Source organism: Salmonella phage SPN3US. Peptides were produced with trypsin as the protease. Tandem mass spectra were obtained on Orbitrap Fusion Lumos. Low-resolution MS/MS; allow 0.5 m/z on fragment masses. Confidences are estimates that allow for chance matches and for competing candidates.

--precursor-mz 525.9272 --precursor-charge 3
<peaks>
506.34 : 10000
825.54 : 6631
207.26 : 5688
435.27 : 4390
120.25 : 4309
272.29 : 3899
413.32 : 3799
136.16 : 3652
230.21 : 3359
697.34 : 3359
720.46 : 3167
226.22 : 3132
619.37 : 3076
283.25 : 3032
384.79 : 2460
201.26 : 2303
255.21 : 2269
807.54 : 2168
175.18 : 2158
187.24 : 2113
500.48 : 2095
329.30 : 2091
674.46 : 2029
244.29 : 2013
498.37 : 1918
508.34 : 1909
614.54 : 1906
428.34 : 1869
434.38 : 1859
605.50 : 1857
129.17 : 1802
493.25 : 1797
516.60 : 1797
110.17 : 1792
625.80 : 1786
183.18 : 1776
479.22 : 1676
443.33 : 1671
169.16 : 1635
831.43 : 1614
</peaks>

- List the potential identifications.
  FYDTSLETLAYPR (confidence 99%)

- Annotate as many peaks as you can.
  120.25 [immonium F]; 136.16 [immonium Y]; 175.18 [y1]; 255.21 [y2-NH3]; 272.29 [y2]; 283.25 [a2]; 435.27 [y3]; 479.22 [b8++]; 506.34 [y4]; 619.37 [y5]; 720.46 [y6]